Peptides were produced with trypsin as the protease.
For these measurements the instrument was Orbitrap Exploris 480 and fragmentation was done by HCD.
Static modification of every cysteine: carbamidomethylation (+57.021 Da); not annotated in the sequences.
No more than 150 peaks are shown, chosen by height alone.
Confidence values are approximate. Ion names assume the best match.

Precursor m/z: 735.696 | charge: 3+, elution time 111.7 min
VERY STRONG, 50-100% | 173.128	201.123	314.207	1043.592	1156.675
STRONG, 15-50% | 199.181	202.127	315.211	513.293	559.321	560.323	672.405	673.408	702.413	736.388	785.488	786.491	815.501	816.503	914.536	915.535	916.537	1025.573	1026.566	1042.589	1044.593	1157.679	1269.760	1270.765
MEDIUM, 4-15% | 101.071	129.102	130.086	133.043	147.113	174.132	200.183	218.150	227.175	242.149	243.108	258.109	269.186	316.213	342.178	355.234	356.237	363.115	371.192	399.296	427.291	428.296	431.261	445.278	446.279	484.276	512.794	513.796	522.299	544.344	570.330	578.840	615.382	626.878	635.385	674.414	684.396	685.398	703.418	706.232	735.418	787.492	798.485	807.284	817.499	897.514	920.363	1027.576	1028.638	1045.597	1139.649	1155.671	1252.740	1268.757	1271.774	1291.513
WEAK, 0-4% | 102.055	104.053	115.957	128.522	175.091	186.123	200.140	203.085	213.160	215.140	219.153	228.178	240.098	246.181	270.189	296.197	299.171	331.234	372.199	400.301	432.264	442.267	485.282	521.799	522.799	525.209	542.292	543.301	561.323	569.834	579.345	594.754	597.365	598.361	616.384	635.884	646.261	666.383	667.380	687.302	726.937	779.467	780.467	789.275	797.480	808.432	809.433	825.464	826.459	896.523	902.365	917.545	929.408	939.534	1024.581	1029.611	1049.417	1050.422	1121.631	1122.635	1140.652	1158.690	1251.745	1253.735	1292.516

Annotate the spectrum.
imm Q 101.07, imm E 102.06, imm M 104.05, y1-H2O 129.10, y1-NH3 130.09, imm C(cam) 133.04, y1 147.11, a2 175.09, b2 203.09, internal ALG 242.15, y2 246.18, internal LGQ 299.17, internal QNV 342.18, b3 363.12, internal LEQ 371.19, internal LEQ M+1 372.20, y4 431.26, y4 M+1 432.26, y5 544.34, y11-H2O++ 569.83, y11-NH3++ 570.33, y11++ 578.84, y11++ M+1 579.35, y6 615.38, y6 M+1 616.38, y7-H2O 684.40, y7-H2O M+1 685.40, internal PDMTLE 687.30, y7 702.41, y7 M+1 703.42, b6 706.23, b7-H2O 789.28, y8-H2O 797.48, b7 807.28, y8 815.50, y8 M+1 816.50, y8 M+2 817.50, b8-H2O 902.37, b8 920.36, b9 1049.42, b9 M+1 1050.42, y11-NH3 1139.65, y11-NH3 M+1 1140.65, y11 1156.68, y11 M+1 1157.68, y11 M+2 1158.69, b11 1291.51, b11 M+1 1292.52

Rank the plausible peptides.
MACPDMTLEQNVLSALGQVK - high
Likely also present: TVLIQELINNIAK, 2+, precursor 734.94. Ions: b2 201.12, y2 218.15, b3 314.21, y3 331.23, b4 427.29, y4 445.28, y5 559.32, y6 672.41, y7 785.49, y8 914.54, y9 1042.59, y10 1155.67, y11 1268.76